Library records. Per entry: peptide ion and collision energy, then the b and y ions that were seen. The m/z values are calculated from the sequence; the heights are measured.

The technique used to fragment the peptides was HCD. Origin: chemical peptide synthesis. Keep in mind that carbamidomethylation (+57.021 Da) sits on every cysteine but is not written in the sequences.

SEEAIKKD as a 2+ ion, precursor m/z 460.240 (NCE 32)
134.045 8 y1
217.082 100 b2
262.140 42 y2
346.124 23 b3
352.203 5 y6^2
390.235 51 y3
416.724 11 y7^2
417.162 13 b4
503.319 22 y4
574.356 39 y5
703.398 61 y6
832.441 4 y7

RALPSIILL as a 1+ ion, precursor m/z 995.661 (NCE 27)
228.146 10 b2
341.230 48 b3
525.314 15 b5
638.398 18 b6
655.439 25 y6
751.482 19 b7
768.523 10 y7
864.567 100 b8

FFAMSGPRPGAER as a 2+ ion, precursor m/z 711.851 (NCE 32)
175.119 100 y1
295.144 60 b2
304.162 12 y2
366.181 66 b3
391.717 7 y7^2
420.228 10 y8^2
463.744 5 y9^2
529.273 57 y5
564.783 15 y11^2
638.317 12 y12^2
894.429 25 b8
926.480 6 y9
1248.583 53 b12

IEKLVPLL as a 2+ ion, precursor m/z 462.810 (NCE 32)
132.102 100 y1
243.134 29 b2
245.186 33 y2
340.721 24 b6^2
342.239 69 y3
371.229 22 b3
441.307 9 y4
484.313 41 b4
583.381 57 b5
680.434 29 b6
682.486 16 y6
793.518 26 b7
811.529 15 y7

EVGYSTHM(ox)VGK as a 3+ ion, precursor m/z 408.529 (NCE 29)
147.113 14 y1
204.134 30 y2
229.118 6 b2
294.152 31 y5^2
303.203 12 y3
344.676 24 y6^2
388.192 100 y7^2
450.238 22 y4
469.724 20 y8^2
498.234 74 y9^2
536.235 2 b5
547.769 2 y10^2
587.297 40 y5
688.345 15 y6
775.377 34 y7

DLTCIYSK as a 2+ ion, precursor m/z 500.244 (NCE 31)
147.113 12 y1
229.118 32 b2
234.145 28 y2
330.166 5 b3
335.665 2 y5^2
386.189 10 y6^2
397.208 43 y3
490.197 1 b4
510.292 26 y4
670.323 41 y5
771.371 100 y6